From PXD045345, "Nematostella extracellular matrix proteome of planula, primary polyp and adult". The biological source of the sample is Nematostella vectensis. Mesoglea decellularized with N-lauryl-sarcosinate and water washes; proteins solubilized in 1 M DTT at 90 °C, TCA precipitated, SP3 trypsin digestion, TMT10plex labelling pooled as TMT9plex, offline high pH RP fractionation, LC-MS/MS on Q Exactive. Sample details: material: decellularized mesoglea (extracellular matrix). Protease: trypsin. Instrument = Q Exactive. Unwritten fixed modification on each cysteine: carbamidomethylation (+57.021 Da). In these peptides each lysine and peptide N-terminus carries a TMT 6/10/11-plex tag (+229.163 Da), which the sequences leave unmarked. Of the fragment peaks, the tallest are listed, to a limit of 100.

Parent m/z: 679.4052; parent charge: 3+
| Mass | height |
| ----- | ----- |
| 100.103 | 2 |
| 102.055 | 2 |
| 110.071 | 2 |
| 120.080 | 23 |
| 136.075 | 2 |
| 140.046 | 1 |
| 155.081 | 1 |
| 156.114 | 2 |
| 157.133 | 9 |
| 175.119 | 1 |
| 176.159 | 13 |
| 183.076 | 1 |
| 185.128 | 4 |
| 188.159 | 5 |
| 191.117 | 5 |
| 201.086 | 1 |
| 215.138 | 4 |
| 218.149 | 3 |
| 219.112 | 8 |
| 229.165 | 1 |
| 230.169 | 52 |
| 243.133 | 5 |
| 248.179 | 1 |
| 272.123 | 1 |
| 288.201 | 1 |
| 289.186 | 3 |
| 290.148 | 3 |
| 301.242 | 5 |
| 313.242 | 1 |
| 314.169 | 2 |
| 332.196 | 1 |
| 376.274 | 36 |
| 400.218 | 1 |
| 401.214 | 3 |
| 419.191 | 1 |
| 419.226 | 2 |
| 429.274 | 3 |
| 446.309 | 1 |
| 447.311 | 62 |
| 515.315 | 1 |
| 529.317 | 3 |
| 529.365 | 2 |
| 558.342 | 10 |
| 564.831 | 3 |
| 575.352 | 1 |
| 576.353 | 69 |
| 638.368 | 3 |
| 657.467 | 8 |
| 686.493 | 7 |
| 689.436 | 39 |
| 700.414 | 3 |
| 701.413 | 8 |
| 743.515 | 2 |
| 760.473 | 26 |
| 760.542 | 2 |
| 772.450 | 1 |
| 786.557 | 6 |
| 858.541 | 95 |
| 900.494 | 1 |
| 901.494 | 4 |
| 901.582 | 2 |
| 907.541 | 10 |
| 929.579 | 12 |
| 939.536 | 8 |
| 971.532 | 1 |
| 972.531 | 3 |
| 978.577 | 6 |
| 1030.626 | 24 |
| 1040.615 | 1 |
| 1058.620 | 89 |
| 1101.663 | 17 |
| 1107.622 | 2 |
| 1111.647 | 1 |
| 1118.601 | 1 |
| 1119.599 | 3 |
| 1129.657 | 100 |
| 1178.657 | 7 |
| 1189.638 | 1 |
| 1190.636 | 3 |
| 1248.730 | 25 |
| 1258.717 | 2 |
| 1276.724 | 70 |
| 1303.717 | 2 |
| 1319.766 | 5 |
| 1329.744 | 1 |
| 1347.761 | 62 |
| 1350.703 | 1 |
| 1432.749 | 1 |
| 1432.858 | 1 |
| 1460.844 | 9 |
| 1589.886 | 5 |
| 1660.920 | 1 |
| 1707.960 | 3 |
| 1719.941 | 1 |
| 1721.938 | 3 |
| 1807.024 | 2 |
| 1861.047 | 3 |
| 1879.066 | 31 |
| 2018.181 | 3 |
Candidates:
#1 VKGDAEAFAIEAK, probability 99%
Molecular formula: C84[13C]12H157N18[15N]3O26; Theoretical neutral mass: 2035.1922 Da; Error: +0.8 ppm; Bonds covered: 12 of 12; Source protein: Band 7 domain-containing protein (NEMVEDRAFT_v1g160746, A7RMZ4); Protein positions: 320-332; Neutral mass: 2035.194 Da; Order taken from the database: none
Assigned peaks:
ion	m/z
y_1	376.274
y_2	447.311
y_3	576.353
y_4	689.436
y_5	760.473
y_6	907.541
y_7	978.577
y_8	1107.622
y_9	1178.657
y_11	1350.703
y_12	1707.960
b_2	686.493
b_3	743.515
b_4	858.541
b_5	929.579
b_6	1058.620
b_7	1129.657
b_8	1276.724
b_9	1347.761
b_10	1460.844
b_11	1589.886
b_12	1660.920
y_3-H2O	558.342
b_6-H2O	1040.615
b_7-H2O	1111.647
b_8-H2O	1258.717
b_9-H2O	1329.744
a_1	301.242
a_5	901.582
a_6	1030.626
a_7	1101.663
a_8	1248.730
a_9	1319.766
a_10	1432.858
internal AI-CO	157.133
internal AE-H2O	183.076
internal AI	185.128
internal AF-CO	191.117
internal AE	201.086
internal IE-CO	215.138
internal AF	219.112
internal IE	243.133
internal AEA	272.123
internal AFA	290.148
internal AIE	314.169
internal FAI	332.196
internal AEAF	419.191
E immonium	102.055
F immonium	120.080
whole tag	230.169